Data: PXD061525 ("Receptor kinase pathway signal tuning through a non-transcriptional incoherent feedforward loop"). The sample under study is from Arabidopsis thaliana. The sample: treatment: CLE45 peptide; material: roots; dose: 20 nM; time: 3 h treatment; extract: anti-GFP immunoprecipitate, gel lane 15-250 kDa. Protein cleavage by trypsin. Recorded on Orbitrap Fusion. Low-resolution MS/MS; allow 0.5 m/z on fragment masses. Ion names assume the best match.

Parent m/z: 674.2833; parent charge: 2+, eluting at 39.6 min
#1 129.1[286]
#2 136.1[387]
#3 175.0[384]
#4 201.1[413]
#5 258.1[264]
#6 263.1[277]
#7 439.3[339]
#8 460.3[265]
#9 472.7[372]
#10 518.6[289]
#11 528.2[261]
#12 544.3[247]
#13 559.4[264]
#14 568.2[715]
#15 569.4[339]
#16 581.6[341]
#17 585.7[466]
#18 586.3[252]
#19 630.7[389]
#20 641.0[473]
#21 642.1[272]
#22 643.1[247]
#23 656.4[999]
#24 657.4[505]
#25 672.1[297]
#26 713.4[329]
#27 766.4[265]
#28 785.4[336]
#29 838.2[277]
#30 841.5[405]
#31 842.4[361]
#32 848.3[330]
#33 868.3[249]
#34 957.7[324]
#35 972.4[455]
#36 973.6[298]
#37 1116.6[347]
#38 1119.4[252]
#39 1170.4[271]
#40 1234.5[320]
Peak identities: 439.3 (y3 +YEK), 841.5 (y6 +ESW), 972.4 (y7 +M), 1119.4 (y8 +M[+15.9949]), 1234.5 (y9 +D), 129.1 (y1-18), 258.1 (y2-18), 201.1 (a2), 136.1 (immonium Y)
Best candidate: IDM[+15.9949]MESWYEK [80%]; alternatively IDMM[+15.9949]ESWYEK [20%]
Positional isomers that this scan does not fully resolve.
Organism: Arabidopsis thaliana; Precursor neutral mass: 1346.552 Da